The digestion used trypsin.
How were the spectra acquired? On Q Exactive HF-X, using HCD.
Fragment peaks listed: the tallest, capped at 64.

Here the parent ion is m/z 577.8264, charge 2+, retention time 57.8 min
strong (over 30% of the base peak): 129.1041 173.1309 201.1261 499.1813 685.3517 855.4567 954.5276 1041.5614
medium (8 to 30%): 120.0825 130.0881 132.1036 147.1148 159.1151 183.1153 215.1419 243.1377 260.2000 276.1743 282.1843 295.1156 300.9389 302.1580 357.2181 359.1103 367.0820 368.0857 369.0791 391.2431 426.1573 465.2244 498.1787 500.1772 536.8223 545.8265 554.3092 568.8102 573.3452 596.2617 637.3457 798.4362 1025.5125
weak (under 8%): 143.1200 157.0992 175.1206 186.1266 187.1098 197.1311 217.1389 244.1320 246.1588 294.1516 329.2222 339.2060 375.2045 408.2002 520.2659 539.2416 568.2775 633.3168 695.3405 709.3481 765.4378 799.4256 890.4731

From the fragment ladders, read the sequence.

Charge 2+ and m/z 577.8264 put the neutral mass of the precursor at 1153.638 Da.

Series: y; read from: C-terminus; start: water plus a proton (19.018):
y1 147.1148: +128.0970 = K
y2 260.2000: +113.0852 = L/I
y3 391.2431: +131.0431 = M
y4 554.3092: +163.0661 = Y
y5 685.3517: +131.0425 = M
y6 798.4362: +113.0845 = L/I
y7 855.4567: +57.0205 = G
y8 954.5276: +99.0709 = V
y9 1041.5614: +87.0338 = S
Intact peptide (MH+) less the final y ion: 113.08 = L/I

b-ion series, N-terminus onward, starting at 1.007 (a proton):
b2 201.1261: +200.1188 = a gap that could be L/I + S, or T + V
b(n) 357.2181: +156.0920 = a gap that could be R, or G + V

This spectrum was matched to ISVGIMYMIK, which has a computed mass of 1153.624 Da. The mass differences alone cannot distinguish L from I.

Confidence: 99%
Fragment matches:
129.10	y1-H2O
130.09	y1-NH3
147.11	y1
157.10	internal VG
159.12	internal SV-CO
173.13	a2
183.12	b2-H2O
187.11	internal SV
201.13	b2
244.13	internal SVG
260.20	y2
282.18	b3-H2O
295.12	internal MY
302.16	internal GIM
329.22	a4
339.21	b4-H2O
357.22	b4
391.24	y3
408.20	internal IMY
426.16	internal MYM
465.22	internal GIMY
539.24	internal IMYM
554.31	y4
685.35	y5
798.44	y6
855.46	y7
954.53	y8
1041.56	y9